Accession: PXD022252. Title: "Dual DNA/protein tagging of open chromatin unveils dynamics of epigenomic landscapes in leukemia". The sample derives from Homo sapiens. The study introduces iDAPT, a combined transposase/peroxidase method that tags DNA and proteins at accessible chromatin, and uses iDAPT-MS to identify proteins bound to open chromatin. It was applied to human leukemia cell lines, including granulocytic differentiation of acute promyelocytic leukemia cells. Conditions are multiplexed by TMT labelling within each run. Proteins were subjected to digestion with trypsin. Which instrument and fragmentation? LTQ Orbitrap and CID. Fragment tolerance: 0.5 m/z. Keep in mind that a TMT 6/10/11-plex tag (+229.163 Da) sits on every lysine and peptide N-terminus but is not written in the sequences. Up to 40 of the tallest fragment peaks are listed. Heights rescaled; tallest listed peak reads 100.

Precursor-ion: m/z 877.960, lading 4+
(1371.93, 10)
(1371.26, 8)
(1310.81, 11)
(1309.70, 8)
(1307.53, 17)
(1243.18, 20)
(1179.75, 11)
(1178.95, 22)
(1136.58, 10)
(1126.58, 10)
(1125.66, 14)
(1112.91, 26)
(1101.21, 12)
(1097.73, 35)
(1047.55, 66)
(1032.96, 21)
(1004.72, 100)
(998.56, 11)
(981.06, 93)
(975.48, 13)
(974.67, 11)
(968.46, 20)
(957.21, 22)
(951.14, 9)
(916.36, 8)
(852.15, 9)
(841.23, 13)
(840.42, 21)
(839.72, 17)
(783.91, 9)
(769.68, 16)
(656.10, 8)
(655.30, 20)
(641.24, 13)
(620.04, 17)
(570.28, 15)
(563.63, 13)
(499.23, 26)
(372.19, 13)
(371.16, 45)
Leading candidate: GPLGLTDLELAQQLQQEEYQQQQAAQPVR, probability 90%
Calculated mass: 3507.8161 Da
Share of listed intensity explained: 32%
Cleavages seen: 12 of 28
From protein: Ubiquitin carboxyl-terminal hydrolase MINDY-1 (MINDY1, Q8N5J2)
Residues: 406-434
Stretches of unproven order: G1-T6, D7-E9, Q12-L14, Q16-E17, E18-Y19, P27-R29
Fragment matches: {"y3": 371.16, "y3 isotope": 372.19, "y4": 499.23, "y5": 570.28, "b10++": 620.04, "y6": 641.24, "b14++": 840.42, "y14++": 852.15, "y15++": 916.36, "b16++ or a8": 968.46, "b17++": 1032.96, "b9": 1125.66, "b9 isotope": 1126.58, "b19++": 1178.95, "b11": 1309.70, "y23++": 1371.26}